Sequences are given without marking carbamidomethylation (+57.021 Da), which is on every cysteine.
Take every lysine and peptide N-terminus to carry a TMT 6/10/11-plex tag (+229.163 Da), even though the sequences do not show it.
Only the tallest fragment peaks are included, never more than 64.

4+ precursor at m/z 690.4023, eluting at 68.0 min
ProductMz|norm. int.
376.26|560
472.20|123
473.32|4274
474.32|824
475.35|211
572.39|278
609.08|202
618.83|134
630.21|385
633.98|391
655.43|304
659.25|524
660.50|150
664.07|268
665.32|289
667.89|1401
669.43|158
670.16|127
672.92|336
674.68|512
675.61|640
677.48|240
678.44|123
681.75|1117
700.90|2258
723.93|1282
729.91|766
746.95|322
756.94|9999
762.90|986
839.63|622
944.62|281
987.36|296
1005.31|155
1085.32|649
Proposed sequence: SRPSSASSGAVLYGQPLLVSVPK
Confidence: 0.90
Could also be: n/a
Mods: only the fixed ones
Elemental formula: C118[13C]8H210N30[15N]2O36
Theoretical neutral mass: 2757.5795 Da
Error: +0.2 ppm
Bonds covered: 7 of 22
Measured neutral mass: 2757.580 Da
Order not fixed by the main ion series: S1-V11, G14-Q15, P16-L17, L18-S20, V21-P22
Peak assignments: 376.26 y1; 473.32 y2 or b2; 572.39 y3; 609.08 b11(2+); 633.98 y10(2+); 665.32 b12(2+); 746.95 b13(2+); 839.63 b15(2+); 944.62 b17(2+)

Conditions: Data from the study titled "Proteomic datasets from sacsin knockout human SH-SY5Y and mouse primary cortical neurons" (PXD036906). The biological source of the sample is Mus musculus. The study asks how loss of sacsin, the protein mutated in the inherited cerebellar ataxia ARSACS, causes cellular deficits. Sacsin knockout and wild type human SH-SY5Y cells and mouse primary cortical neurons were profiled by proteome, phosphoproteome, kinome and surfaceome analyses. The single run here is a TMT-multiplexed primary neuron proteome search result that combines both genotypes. Enzymatic digestion was performed using trypsin. Fragmentation mode: CID. Fragments were measured at unit resolution, so match them within 0.5 m/z.